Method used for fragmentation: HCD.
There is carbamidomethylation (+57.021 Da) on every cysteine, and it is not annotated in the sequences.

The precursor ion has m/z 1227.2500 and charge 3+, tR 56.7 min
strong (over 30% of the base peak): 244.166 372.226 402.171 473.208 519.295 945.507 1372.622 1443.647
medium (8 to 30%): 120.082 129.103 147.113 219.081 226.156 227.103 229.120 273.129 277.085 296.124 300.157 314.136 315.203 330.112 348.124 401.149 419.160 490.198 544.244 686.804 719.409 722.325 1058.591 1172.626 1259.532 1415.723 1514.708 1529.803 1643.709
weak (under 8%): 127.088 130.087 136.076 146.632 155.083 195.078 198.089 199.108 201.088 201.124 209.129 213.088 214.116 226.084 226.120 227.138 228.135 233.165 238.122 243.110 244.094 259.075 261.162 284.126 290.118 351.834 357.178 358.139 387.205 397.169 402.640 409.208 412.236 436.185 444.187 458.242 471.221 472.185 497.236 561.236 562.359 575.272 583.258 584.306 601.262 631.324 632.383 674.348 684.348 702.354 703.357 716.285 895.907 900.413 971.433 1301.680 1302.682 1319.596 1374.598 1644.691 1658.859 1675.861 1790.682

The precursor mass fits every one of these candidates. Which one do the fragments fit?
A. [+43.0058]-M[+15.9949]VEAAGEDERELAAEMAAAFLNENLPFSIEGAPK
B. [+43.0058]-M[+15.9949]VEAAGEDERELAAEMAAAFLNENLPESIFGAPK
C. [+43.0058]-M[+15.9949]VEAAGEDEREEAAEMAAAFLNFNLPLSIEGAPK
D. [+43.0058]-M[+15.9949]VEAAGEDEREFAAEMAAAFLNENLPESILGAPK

The peptide is [+43.0058]-M[+15.9949]VEAAGEDERELAAEMAAAFLNENLPESIFGAPK (B).

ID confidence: very strong, 99%
Fragment annotation:
* 147.113 = y1
* 244.166 = y2
* 315.203 = y3
* 372.226 = y4
* 519.295 = y5
* 632.383 = y6
* 719.409 = y7
* 945.507 = y9
* 1058.591 = y10
* 1172.626 = y11
* 1301.680 = y12
* 1415.723 = y13
* 1675.861 = y15
* 290.118 = b2
* 419.160 = b3
* 490.198 = b4
* 561.236 = b5
* 129.103 = y1-H2O
* 130.087 = y1-NH3
* 226.156 = y2-H2O
* 227.138 = y2-NH3
* 1658.859 = y15-NH3
* 226.120 = b2-CH4SO
* 401.149 = b3-H2O
* 472.185 = b4-H2O
* 497.236 = b5-CH4SO
* 199.108 = PE-CO internal
* 201.088 = EA internal
* 201.124 = SI internal
* 226.084 = NE-H2O internal
* 227.103 = PE internal
* 228.135 = LN internal
* 229.120 = VE internal
* 233.165 = FL-CO internal
* 244.094 = NE internal
* 261.162 = FL internal
* 296.124 = PES-H2O internal
* 300.157 = VEA internal
* 314.136 = PES internal
* 357.178 = LNE internal
* 358.139 = NEN internal
* 471.221 = LNEN internal
* 120.082 = imm. F
* 1302.682 = y12 13C